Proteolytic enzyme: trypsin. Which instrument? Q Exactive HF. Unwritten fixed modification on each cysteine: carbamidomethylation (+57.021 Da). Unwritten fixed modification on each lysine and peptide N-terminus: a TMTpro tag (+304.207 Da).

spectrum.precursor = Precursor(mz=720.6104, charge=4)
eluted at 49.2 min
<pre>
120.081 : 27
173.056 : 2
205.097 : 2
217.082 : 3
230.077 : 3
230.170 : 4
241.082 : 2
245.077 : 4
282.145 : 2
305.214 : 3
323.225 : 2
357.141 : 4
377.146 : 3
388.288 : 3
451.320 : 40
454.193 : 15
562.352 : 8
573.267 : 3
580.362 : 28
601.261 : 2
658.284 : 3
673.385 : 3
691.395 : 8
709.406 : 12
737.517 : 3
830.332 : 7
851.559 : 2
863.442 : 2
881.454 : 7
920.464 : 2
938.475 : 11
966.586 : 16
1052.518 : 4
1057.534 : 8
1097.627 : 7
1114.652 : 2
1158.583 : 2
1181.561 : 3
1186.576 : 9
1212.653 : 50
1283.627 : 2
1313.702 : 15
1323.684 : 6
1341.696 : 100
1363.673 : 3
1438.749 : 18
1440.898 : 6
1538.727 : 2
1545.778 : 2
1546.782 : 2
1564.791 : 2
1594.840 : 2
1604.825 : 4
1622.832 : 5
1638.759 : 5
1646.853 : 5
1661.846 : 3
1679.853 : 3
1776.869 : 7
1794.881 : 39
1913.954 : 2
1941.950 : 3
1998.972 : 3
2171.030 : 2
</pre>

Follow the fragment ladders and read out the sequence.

Since the precursor at m/z 720.6104 has charge 4+, its neutral mass is 2878.412 Da.

y-ion series, C-terminus onward, starting at 19.018 (water plus a proton):
y1 451.320: +432.302 = K(+304.21)
y2 580.362: +129.042 = E
y3 709.406: +129.044 = E
y5 881.454: +172.048 = a gap that fits D + G (order open)
y6 938.475: +57.021 = G
y? 1538.727: +600.252 = unidentified residues
Mass difference, last y ion to MH+: 1340.69 = unidentified residues

For the b series, read from the N-terminus and start from a proton (1.007):
b1 737.517: +736.510 = K(+304.21) with the terminal +304.21
b2 851.559: +114.042 = N
b3 966.586: +115.027 = D
b4 1097.627: +131.041 = M
b5 1212.653: +115.026 = D
b6 1341.696: +129.043 = E
b7 1438.749: +97.053 = P
b9 1622.832: +184.083 = a gap that fits P + S (order open)
b10 1679.853: +57.021 = G
b11 1794.881: +115.028 = D
b12 1941.950: +147.069 = F
b13 1998.972: +57.022 = G
b15 2171.030: +172.058 = a gap that fits D + G (order open)
From the last b ion to the whole peptide (MH+ - H2O): 690.38 = unidentified residues

From these steps alone: KNDMDEP<gap 184.083>GDFG<gap 172.058>EEK.

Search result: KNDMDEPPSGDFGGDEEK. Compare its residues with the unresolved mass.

PS weighs 184.085, for the gap of 184.083.
GD weighs 172.048, for the gap of 172.058.
Calculated mass 2878.411 Da; observed 2878.412 Da.

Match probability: 99%
Annotation: [(120.081, "imm. F"), (173.056, "GD internal"), (205.097, "FG internal"), (217.082, "DE-CO internal"), (230.077, "ND internal"), (245.077, "DE internal"), (282.145, "PPS internal"), (305.214, "intact tag"), (357.141, "PSGD internal"), (377.146, "GDFG internal"), (451.320, "y1"), (454.193, "PPSGD internal"), (562.352, "y2-H2O"), (580.362, "y2"), (601.261, "PPSGDF internal"), (691.395, "y3-H2O"), (709.406, "y3"), (737.517, "b1"), (851.559, "b2"), (863.442, "y5-H2O"), (881.454, "y5"), (920.464, "y6-H2O"), (938.475, "y6"), (966.586, "b3"), (1097.627, "b4"), (1212.653, "b5"), (1313.702, "a6"), (1323.684, "b6-H2O"), (1341.696, "b6"), (1438.749, "b7"), (1538.727, "y12"), (1594.840, "a9"), (1604.825, "b9-H2O"), (1622.832, "b9"), (1661.846, "b10-H2O"), (1679.853, "b10"), (1776.869, "b11-H2O"), (1794.881, "b11"), (1913.954, "a12"), (1941.950, "b12"), (1998.972, "b13"), (2171.030, "b15")]